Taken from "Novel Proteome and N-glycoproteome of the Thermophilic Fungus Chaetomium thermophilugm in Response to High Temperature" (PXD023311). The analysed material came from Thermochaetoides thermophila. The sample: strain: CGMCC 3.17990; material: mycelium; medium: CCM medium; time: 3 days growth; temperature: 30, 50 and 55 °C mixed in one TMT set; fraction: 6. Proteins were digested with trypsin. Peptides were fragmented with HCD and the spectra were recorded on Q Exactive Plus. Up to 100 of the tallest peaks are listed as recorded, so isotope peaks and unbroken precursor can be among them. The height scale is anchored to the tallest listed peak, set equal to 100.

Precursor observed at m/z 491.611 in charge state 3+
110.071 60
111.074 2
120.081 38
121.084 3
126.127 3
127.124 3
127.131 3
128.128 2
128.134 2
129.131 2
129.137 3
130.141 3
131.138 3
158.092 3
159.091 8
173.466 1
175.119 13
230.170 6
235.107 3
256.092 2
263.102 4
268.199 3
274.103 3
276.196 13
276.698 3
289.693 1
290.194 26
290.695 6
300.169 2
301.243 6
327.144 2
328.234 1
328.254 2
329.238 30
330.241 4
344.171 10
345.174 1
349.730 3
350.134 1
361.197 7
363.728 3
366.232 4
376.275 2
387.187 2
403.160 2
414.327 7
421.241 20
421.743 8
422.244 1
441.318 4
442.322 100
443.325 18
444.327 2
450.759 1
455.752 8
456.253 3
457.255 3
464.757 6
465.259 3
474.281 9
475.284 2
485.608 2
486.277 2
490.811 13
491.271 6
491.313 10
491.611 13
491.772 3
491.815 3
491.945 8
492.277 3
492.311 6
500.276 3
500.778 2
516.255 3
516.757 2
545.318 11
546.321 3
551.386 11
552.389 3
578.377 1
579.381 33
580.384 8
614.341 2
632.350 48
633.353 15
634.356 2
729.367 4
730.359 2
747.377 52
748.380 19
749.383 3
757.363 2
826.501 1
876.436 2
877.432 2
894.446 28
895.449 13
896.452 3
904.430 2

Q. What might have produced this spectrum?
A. (+229.16)-VLHFDSALWR [firm, 99%]

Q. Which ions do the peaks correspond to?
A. 110.071: immonium H; 111.074: immonium H isotope; 120.081: immonium F; 121.084: immonium F isotope; 126.127: tag reporter; 127.124: tag reporter; 127.131: tag reporter; 128.128: tag reporter; 128.134: tag reporter; 129.131: tag reporter; 129.137: tag reporter; 130.141: tag reporter; 131.138: tag reporter; 158.092: y1-NH3; 159.091: immonium W; 175.119: y1; 230.170: whole tag; 235.107: internal FD-CO; 256.092: internal DSA-H2O; 263.102: internal FD; 274.103: internal DSA; 290.194: b3(2+); 290.695: b3(2+) isotope; 300.169: internal LW; 301.243: a1; 329.238: b1; 330.241: b1 isotope; 344.171: y2-NH3; 345.174: y2-NH3 isotope; 350.134: internal FDS; 361.197: y2; 363.728: b4(2+); 387.187: internal DSAL; 414.327: a2; 421.241: b5(2+); 421.743: b5(2+) isotope; 422.244: b5(2+) 2nd isotope; 442.322: b2; 443.325: b2 isotope; 444.327: b2 2nd isotope; 455.752: b6-H2O(2+); 456.253: b6-H2O(2+) isotope; 464.757: b6(2+); 465.259: b6(2+) isotope; 474.281: y3; 475.284: y3 isotope; 485.608: prec-H2O(3+); 491.611: prec(3+); 491.945: prec(3+) isotope; 492.277: prec(3+) 2nd isotope; 500.276: b7(2+); 500.778: b7(2+) isotope; 516.255: y8(2+); 516.757: y8(2+) isotope; 545.318: y4; 546.321: y4 isotope; 551.386: a3; 552.389: a3 isotope; 579.381: b3; 580.384: b3 isotope; 614.341: y5-H2O; 632.350: y5; 633.353: y5 isotope; 634.356: y5 2nd isotope; 729.367: y6-H2O; 747.377: y6; 748.380: y6 isotope; 749.383: y6 2nd isotope; 876.436: y7-H2O; 877.432: y7-H2O isotope; 894.446: y7; 895.449: y7 isotope; 896.452: y7 2nd isotope

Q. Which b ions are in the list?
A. b1, b2, b3, b4, b5, b6 and b7.

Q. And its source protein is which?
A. Protein transport protein SEC13 (SEC13, G0SA60, Chaetomium thermophilum), residues 261 to 270.